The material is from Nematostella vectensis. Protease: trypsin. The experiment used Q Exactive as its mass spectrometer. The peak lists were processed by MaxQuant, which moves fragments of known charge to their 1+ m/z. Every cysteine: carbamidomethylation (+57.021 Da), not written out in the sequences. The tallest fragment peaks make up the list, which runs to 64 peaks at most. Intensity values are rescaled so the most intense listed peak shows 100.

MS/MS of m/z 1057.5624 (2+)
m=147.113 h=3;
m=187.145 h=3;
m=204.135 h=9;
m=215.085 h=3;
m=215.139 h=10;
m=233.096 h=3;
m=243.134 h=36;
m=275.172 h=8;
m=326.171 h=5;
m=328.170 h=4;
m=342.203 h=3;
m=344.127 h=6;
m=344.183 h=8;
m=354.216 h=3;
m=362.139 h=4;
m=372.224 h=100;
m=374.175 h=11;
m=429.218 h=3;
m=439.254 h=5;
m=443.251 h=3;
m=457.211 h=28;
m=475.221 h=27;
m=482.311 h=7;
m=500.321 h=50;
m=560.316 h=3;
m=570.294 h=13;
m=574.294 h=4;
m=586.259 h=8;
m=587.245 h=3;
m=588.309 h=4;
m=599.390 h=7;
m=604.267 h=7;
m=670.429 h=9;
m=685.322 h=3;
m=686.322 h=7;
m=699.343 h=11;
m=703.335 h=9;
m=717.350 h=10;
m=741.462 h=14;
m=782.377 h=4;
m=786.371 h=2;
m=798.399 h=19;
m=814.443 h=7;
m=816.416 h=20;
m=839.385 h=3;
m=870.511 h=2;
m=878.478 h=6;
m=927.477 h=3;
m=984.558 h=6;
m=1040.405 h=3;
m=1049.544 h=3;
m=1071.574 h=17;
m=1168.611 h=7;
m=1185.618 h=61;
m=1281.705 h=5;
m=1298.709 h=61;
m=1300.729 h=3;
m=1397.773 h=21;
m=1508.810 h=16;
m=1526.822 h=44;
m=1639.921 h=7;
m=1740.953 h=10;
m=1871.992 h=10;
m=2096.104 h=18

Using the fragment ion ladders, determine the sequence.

The precursor, m/z 1057.5624 with charge state 2+, has neutral mass 2113.110 Da.

The y series is read from the C-terminus and starts from water plus a proton (19.018):
y1 147.113: +128.095 = K
y2 204.135: +57.022 = G
y3 275.172: +71.037 = A
y4 372.224: +97.052 = P
y5 500.321: +128.097 = K
y6 599.390: +99.069 = V
y7 670.429: +71.039 = A
y8 741.462: +71.033 = A
y9 870.511: +129.049 = E
y10 984.558: +114.047 = N
y11 1071.574: +87.016 = S
y12 1185.618: +114.044 = N
y13 1298.709: +113.091 = L/I
y14 1397.773: +99.064 = V
y15 1526.822: +129.049 = E
y16 1639.921: +113.099 = L/I
y17 1740.953: +101.032 = T
y18 1871.992: +131.039 = M
From the last y ion up to MH+: 242.13 = a gap that may be E + L/I, or K + N (this step gives no order)

From the N-terminus, the b series, with one proton (1.007) as its origin:
b2 243.134: +242.127 = a gap that may be E + L/I, or K + N (this step gives no order)
b3 374.175: +131.041 = M
b4 475.221: +101.046 = T
b5 588.309: +113.088 = L/I
b6 717.350: +129.041 = E
b7 816.416: +99.066 = V

Combined: [242.127 Da]MTLEVLNSNEAAVKPAGK. These steps give only the mass of each gap. Mass does not tell L from I, so L stands for either.

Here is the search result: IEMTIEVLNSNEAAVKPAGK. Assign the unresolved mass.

IE accounts for the 242.127 gap (calc. 242.127).
Whole peptide: calculated 2113.109 Da, measured 2113.110.

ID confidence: 0.99
Peak labels: 147.113 y1 | 204.135 y2 | 215.085 internal-MT-H2O | 215.139 a2 | 233.096 internal-MT | 243.134 b2 | 275.172 y3 | 326.171 internal-TIE-H2O | 342.203 internal-IEV | 344.127 internal-EMT-H2O | 344.183 internal-TIE | 354.216 y4-H2O | 362.139 internal-EMT | 372.224 y4 | 374.175 b3 | 443.251 internal-TIEV | 457.211 b4-H2O | 475.221 b4 | 500.321 y5 | 560.316 a5 | 570.294 b5-H2O | 588.309 b5 | 599.390 y6 | 670.429 y7 | 699.343 b6-H2O | 717.350 b6 | 741.462 y8 | 798.399 b7-H2O | 816.416 b7 | 870.511 y9 | 984.558 y10 | 1071.574 y11 | 1168.611 y12-NH3 | 1185.618 y12 | 1298.709 y13 | 1397.773 y14 | 1508.810 y15-H2O | 1526.822 y15 | 1639.921 y16 | 1740.953 y17 | 1871.992 y18